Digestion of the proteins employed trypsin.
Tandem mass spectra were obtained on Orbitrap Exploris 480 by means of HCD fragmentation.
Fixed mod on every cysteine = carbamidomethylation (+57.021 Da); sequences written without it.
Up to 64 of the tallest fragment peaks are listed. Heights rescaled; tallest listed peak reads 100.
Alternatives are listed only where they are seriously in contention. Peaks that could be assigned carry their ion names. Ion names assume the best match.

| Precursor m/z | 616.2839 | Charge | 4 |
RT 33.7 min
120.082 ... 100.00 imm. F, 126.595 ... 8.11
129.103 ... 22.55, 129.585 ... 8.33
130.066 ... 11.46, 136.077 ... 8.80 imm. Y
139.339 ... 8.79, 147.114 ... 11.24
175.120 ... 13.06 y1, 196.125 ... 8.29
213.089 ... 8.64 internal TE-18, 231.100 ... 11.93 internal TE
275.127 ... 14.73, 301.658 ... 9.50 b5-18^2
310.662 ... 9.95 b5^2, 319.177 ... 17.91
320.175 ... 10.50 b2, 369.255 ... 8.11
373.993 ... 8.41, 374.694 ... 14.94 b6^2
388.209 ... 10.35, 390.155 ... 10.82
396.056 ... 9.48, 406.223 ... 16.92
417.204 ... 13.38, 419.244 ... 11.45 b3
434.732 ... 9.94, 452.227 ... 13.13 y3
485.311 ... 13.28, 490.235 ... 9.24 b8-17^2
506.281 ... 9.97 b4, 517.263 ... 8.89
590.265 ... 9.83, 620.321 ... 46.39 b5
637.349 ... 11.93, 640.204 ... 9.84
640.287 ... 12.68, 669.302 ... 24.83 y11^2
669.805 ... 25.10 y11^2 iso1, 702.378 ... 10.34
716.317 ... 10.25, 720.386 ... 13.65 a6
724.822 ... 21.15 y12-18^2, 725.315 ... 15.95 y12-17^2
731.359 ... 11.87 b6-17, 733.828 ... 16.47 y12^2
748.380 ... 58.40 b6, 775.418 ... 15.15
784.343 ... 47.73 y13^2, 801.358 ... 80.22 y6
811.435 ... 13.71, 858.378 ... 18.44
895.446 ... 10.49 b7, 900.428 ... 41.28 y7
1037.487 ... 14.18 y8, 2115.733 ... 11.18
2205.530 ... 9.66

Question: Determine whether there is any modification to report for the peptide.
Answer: Modifications to report: none.

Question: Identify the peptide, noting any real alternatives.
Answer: YRVSNQFTEANDHVGYENYR [0.99]

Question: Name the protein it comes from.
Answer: THO complex subunit 2 (LOC113508377, A0A7E5X1X0), residues 1072 to 1091.